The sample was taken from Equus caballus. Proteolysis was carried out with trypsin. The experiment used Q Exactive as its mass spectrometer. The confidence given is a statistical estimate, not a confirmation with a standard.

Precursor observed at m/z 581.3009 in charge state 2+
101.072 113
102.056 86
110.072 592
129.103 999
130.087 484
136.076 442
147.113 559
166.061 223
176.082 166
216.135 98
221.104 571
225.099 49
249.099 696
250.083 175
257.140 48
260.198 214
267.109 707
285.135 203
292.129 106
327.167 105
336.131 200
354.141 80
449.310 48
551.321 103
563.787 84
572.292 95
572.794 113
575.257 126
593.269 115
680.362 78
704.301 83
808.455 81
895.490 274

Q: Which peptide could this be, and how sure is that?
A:
1) EHSKEYQLK, 0.99

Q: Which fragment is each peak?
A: y1-H2O = 129.103, b2 = 267.109, b2-H2O = 249.099, H immonium = 110.072, y1 = 147.113, y1-NH3 = 130.087, Y immonium = 136.076, y7 = 895.490, y2 = 260.198, b3-H2O = 336.131, b5-H2O = 593.269, parent-H2O(2+) isotope = 572.794, Q immonium = 101.072, int(YQ) = 292.129, y4 = 551.321, int(SK) = 216.135, parent-H2O(2+) = 572.292, a1 = 102.056, y6 = 808.455, b3 = 354.141, y5 = 680.362, int(HS) = 225.099